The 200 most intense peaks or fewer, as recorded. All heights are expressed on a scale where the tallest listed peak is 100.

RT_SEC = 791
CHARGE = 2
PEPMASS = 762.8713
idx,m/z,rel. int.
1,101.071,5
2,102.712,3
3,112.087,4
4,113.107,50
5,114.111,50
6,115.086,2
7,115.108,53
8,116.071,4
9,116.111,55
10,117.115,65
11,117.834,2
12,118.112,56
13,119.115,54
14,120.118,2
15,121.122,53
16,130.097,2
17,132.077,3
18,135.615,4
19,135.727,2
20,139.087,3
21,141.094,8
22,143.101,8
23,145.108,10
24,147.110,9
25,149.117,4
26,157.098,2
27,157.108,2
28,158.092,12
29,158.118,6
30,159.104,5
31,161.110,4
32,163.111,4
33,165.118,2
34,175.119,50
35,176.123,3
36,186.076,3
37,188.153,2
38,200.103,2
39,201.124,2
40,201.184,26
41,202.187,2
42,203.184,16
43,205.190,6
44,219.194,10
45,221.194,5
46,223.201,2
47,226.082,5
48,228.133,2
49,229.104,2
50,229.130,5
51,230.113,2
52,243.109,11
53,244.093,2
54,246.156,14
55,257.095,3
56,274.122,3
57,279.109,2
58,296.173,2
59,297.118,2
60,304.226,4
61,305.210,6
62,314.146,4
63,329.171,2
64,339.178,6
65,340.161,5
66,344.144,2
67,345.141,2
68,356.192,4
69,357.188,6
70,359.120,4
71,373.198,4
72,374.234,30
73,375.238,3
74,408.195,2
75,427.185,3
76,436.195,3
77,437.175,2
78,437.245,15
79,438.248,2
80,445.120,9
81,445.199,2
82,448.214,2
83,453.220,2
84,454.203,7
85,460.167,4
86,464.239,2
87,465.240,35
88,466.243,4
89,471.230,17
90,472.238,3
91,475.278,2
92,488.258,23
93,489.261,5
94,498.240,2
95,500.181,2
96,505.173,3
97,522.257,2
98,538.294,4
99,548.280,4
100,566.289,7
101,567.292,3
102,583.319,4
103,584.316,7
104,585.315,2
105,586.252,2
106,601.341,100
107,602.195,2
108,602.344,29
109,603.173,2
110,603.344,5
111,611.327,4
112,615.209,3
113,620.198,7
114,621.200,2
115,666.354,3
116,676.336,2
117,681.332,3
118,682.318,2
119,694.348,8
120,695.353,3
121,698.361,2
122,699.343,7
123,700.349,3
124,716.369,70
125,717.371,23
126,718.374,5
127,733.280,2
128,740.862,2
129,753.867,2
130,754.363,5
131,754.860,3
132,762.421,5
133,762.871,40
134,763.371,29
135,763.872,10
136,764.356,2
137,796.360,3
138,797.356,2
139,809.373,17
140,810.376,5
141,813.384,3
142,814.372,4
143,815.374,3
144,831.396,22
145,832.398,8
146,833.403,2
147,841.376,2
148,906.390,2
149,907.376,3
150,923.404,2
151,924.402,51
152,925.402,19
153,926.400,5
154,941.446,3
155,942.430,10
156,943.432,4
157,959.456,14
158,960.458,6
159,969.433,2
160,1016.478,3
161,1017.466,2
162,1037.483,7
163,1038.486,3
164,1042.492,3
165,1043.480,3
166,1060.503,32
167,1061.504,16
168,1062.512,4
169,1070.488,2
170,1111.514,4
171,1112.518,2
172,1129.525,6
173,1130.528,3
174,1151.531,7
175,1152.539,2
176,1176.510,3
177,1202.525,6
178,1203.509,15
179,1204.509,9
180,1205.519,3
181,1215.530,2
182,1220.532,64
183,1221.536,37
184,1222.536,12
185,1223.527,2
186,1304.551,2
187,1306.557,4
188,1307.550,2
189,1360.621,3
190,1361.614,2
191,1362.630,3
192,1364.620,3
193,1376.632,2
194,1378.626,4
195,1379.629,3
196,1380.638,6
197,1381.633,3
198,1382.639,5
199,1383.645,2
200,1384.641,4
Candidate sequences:
1. [+304.2054]-C[+57.0215]TQDDINQAR	confident, 99%
Modified residues: an iTRAQ 8-plex tag on the N-terminus and carbamidomethylation on C1 | Elemental formula: C53[13C]7H101N20[15N]O23S | Precursor error: -1.6 ppm | Bonds covered: 9 of 9 | Observed mass: 1523.728 Da | Order not fixed by the main ion series: none
Matched peaks: [(101.071, "immonium Q"), (112.087, "immonium R-NH3"), (113.107, "tag reporter"), (114.111, "tag reporter"), (115.108, "tag reporter"), (116.111, "tag reporter"), (117.115, "tag reporter"), (118.112, "tag reporter"), (119.115, "tag reporter"), (120.118, "tag reporter"), (121.122, "tag reporter"), (157.108, "y1-H2O"), (158.092, "y1-NH3"), (175.119, "y1"), (176.123, "y1 M+1"), (200.103, "int. QA"), (228.133, "int. IN"), (229.130, "y2-NH3"), (230.113, "int. TQ"), (243.109, "int. NQ"), (244.093, "int. QD"), (246.156, "y2"), (305.210, "tag ion"), (314.146, "int. NQA"), (344.144, "int. DDI"), (345.141, "int. TQD"), (356.192, "int. INQ"), (357.188, "y3-NH3"), (359.120, "int. QDD"), (437.245, "a1"), (438.248, "a1 M+1"), (460.167, "int. TQDD"), (465.240, "b1"), (466.243, "b1 M+1"), (471.230, "y4-NH3"), (472.238, "y4-NH3 M+1"), (488.258, "y4"), (489.261, "y4 M+1"), (538.294, "a2"), (548.280, "b2-H2O"), (566.289, "b2"), (567.292, "b2 M+1"), (584.316, "y5-NH3"), (585.315, "y5-NH3 M+1"), (601.341, "y5"), (602.344, "y5 M+1"), (603.344, "y5 M+2"), (666.354, "a3"), (676.336, "b3-H2O"), (694.348, "b3"), (695.353, "b3 M+1"), (698.361, "y6-H2O"), (699.343, "y6-NH3"), (700.349, "y6-NH3 M+1"), (716.369, "y6"), (717.371, "y6 M+1"), (718.374, "y6 M+2"), (753.867, "precursor-H2O++"), (754.363, "precursor-NH3++"), (754.860, "precursor-NH3++ M+1"), (762.871, "precursor++"), (763.371, "precursor++ M+1"), (763.872, "precursor++ M+2"), (809.373, "b4"), (810.376, "b4 M+1"), (813.384, "y7-H2O"), (814.372, "y7-NH3"), (815.374, "y7-NH3 M+1"), (831.396, "y7"), (832.398, "y7 M+1"), (833.403, "y7 M+2"), (906.390, "b5-H2O"), (907.376, "b5-NH3"), (924.402, "b5"), (925.402, "b5 M+1"), (926.400, "b5 M+2"), (941.446, "y8-H2O"), (942.430, "y8-NH3"), (943.432, "y8-NH3 M+1"), (959.456, "y8"), (960.458, "y8 M+1"), (1037.483, "b6"), (1038.486, "b6 M+1"), (1042.492, "y9-H2O"), (1043.480, "y9-NH3"), (1060.503, "y9"), (1061.504, "y9 M+1"), (1062.512, "y9 M+2"), (1151.531, "b7"), (1152.539, "b7 M+1")]

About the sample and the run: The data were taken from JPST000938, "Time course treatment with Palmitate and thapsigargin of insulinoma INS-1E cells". Derived from Rattus rattus. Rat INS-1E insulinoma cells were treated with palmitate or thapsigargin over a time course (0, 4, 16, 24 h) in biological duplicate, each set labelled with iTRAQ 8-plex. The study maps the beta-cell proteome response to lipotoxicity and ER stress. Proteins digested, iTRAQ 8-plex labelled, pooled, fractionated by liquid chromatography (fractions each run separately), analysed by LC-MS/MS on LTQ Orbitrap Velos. Experimental condition: material: INS-1E insulinoma cells; strain: INS-1E. The proteins underwent trypsin digestion. Instrument: LTQ Orbitrap Velos; fragmentation: HCD.